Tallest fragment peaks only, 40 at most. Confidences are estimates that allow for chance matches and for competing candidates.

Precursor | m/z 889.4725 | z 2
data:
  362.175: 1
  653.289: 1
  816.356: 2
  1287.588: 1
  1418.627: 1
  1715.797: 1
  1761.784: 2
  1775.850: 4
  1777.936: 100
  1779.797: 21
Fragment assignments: none
Best candidate: no peptide assigned
Observed mass: 1776.930 Da

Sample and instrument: In terms of species, the sample is from Mus musculus. Peptides were generated by digestion with trypsin. Analysis was carried out on timsTOF Pro. Fragment peaks have been charge-reduced to 1+ wherever their charge could be determined.